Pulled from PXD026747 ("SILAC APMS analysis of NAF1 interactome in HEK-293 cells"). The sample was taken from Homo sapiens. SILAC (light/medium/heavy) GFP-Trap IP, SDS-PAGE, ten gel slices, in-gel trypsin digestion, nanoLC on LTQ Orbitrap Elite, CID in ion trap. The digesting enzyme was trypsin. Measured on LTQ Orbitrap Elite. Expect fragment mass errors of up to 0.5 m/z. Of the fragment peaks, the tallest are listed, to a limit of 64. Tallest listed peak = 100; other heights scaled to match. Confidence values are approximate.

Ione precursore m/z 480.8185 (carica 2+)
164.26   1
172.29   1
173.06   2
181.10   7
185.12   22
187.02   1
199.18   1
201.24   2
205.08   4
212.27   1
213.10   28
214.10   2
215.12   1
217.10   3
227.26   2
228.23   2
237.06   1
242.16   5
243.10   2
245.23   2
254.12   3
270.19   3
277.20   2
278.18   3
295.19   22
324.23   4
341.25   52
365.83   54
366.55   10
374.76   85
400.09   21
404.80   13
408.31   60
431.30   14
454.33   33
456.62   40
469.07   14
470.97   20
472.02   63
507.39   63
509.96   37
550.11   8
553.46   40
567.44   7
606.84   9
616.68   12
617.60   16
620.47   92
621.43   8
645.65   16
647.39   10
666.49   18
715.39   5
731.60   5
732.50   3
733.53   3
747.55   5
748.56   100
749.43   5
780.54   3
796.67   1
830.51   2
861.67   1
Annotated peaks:
y1+ 181.10
a2+ 185.12
b2+ 213.10
y4++ 254.12
y2-H2O+ 277.20
y2-NH3+ 278.18
y2+ 295.19
b3-NH3+ 324.23
b3+ 341.25
y6++ 374.76
y3+ 408.31
y7++ 431.30
b4+ 454.33
p-H2O++ 472.02
y4+ 507.39
b5+ 553.46
y5+ 620.47
y5+ isotope 621.43
b6+ 666.49
y6+ 748.56
y6+ isotope 749.43
b7+ 780.54
Putative peptide: VIQIVINR[Label:13C(6)] (99%)
Modified residues: a heavy SILAC label on R8 | Explained intensity: 68% | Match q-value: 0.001 | From protein: AP-2 complex subunit alpha-2 (AP2A2, O94973) | Order not shown by the fragments: none